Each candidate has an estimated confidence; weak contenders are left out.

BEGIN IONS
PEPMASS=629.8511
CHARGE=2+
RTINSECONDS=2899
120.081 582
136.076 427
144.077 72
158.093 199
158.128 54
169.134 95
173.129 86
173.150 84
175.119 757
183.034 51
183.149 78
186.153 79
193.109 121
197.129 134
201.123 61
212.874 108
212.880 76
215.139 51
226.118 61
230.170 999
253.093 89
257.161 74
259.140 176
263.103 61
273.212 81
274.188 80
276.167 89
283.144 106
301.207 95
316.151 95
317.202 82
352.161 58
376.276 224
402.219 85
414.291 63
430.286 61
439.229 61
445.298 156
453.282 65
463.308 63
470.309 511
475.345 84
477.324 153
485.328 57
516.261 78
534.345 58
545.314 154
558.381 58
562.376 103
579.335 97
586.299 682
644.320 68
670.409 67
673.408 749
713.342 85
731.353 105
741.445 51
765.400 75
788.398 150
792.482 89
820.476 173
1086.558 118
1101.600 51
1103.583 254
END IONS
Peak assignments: [(175.119, "y1"), (276.167, "y2"), (439.229, "y3"), (586.299, "y4"), (445.298, "b2"), (558.381, "b3"), (673.408, "b4"), (820.476, "b5"), (158.093, "y1-NH3"), (259.140, "y2-NH3"), (792.482, "a5"), (173.129, "int SL-CO"), (201.123, "int SL"), (263.103, "int DF"), (316.151, "int SLD"), (120.081, "immonium F"), (136.076, "immonium Y"), (230.170, "intact tag")]
Best candidate: K[TMT6plex]SLDFYTR
How sure: 0.70
Also possible: [TMT6plex]-KSLDFYTR 0.15; something else 0.15
Protein: Lactoylglutathione lyase (Glo1, Q9CPU0); Location: 44-51

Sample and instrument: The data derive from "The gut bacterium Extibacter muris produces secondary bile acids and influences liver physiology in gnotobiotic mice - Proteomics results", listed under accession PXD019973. The sample is from Mus musculus. Experimental condition: material: liver. Protease for the digest: trypsin. The data come from Q Exactive HF.